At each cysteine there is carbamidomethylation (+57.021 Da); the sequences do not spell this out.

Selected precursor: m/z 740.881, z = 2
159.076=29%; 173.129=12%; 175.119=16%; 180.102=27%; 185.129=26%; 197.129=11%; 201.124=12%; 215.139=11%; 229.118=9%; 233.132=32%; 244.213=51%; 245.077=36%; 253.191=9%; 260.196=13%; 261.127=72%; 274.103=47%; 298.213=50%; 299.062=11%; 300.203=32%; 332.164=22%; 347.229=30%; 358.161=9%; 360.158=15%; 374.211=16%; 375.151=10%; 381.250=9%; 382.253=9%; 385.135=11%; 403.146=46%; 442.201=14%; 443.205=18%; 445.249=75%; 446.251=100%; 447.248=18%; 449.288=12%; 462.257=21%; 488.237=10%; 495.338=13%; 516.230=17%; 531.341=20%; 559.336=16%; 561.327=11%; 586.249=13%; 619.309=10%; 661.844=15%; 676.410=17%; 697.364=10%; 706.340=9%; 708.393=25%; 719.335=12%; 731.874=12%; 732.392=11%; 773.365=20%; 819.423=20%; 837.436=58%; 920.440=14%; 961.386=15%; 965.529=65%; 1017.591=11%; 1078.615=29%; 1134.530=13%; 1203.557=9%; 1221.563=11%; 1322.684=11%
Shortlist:
  SADELKEFVDSIK | confident
PTMs: none; Formula: C65H105N15O24; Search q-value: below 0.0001; Protein: Uncharacterized protein (EHI_131050, C4LXH3); Residues: 440-452; Residues whose order the peaks leave open: I12-K13
Fragment ions:
* 159.076 = b2
* 260.196 = y2
* 274.103 = b3
* 347.229 = y3
* 358.161 = internal DEL
* 375.151 = a4
* 385.135 = b4-H2O
* 403.146 = b4
* 462.257 = y4
* 488.237 = a5
* 516.230 = b5
* 561.327 = y5
* 661.844 = y11++
* 697.364 = y12++
* 708.393 = y6
* 731.874 = p-H2O++
* 773.365 = b7
* 819.423 = y7-H2O
* 837.436 = y7
* 920.440 = b8
* 965.529 = y8
* 1078.615 = y9
* 1134.530 = b10
* 1203.557 = b11-H2O
* 1221.563 = b11
* 1322.684 = y11

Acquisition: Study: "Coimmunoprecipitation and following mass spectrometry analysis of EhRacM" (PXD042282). Taxonomy: Entamoeba histolytica HM-1:IMSS. Sample details: strain: HM-1:IMSS; material: trophozoites; genotype: HA-EhRacM overexpression; treatment: DSP crosslinking; medium: BIS medium; extract: anti-HA co-immunoprecipitation eluate. Digested with trypsin. The experiment used Orbitrap Fusion Lumos as its mass spectrometer.